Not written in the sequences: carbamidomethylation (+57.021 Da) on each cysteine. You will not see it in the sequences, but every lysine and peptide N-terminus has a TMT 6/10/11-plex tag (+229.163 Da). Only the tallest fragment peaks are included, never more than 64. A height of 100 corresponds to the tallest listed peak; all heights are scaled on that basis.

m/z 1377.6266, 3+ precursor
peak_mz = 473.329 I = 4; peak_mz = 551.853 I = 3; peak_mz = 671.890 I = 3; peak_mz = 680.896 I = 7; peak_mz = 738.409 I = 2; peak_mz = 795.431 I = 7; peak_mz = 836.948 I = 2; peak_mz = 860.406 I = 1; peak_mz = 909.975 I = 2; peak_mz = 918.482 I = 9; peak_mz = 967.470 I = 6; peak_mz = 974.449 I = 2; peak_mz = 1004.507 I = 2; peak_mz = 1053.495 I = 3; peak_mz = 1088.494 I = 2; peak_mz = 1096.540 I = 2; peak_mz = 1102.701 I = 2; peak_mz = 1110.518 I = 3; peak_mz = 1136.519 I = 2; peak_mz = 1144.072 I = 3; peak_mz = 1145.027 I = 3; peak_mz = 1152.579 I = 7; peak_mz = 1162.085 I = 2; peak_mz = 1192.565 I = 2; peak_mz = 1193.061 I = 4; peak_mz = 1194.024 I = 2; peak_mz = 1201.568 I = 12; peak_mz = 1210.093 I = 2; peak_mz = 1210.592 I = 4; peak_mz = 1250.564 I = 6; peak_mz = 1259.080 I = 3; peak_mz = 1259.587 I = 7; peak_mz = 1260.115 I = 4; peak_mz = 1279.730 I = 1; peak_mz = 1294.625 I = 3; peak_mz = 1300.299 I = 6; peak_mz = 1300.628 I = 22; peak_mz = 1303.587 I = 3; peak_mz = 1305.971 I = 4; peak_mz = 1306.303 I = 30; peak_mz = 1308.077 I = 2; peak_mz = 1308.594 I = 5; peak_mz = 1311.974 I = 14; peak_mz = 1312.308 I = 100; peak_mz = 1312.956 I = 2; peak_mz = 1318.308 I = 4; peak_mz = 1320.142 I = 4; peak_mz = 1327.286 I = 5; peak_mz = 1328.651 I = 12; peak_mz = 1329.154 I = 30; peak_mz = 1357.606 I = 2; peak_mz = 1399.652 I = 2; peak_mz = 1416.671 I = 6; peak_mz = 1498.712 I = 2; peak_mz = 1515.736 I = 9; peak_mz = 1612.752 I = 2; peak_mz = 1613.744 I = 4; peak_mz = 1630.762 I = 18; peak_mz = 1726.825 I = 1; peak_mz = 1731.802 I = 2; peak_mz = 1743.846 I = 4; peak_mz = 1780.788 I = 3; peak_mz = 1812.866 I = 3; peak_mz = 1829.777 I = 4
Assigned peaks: {"y2": 473.329, "y6 2+": 551.853, "y8-H2O 2+": 671.890, "y8 2+": 680.896, "y9 2+": 738.409, "y10 2+": 795.431, "y11-H3PO4 2+": 836.948, "b6": 860.406, "y12-H3PO4 2+": 918.482, "y12 2+": 967.470, "b7": 974.449, "y14-H3PO4 2+": 1004.507, "y14 2+": 1053.495, "b8": 1088.494, "y6": 1102.701, "b10": 1303.587, "b11-NH3": 1399.652, "b11": 1416.671, "b12-NH3": 1498.712, "b12": 1515.736, "b13-H2O": 1612.752, "b13-NH3": 1613.744, "b13": 1630.762, "b14-NH3": 1726.825, "b14": 1743.846, "b28-H3PO4 2+": 1780.788, "b15-H3PO4": 1812.866, "b28 2+": 1829.777}
Putative peptide: NSSNNNNNNTIVDIS(ph)DGDYT(ph)NDEEGTNKPK (0.90)
Chemical formula: C154[13C]12H265N44[15N]3O71P2 | Precursor mass error: +5.3 ppm | Intensity explained: 27% | Bond coverage: 15 of 29 | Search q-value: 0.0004 | Source protein: Putative amino acid transporter AAT1 (AAT1, C6KTD0) | Taxon: Plasmodium falciparum | Stretches of unproven order: N1-N6, N9-T10, S15-D16, G17-D18, Y19-T20, G25-K28, P29-K30

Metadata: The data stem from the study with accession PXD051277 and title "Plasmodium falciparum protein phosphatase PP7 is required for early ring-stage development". Taxon: Plasmodium falciparum 3D7. Sample conditions: strain: 3D7 DiCre PP7-HA:loxP; material: schizonts (saponin-lysed parasite pellet); medium: RPMI 1640 with Albumax II in human erythrocytes; extract: SMOAC phosphopeptide enrichment, basic reversed-phase fractionation; tmt channels: vehicle (DMSO) vs rapamycin-induced PP7 disruption, 5 each; fraction: fraction 4. The proteins had been digested by trypsin. MS/MS on Orbitrap Eclipse, fragmentation by CID.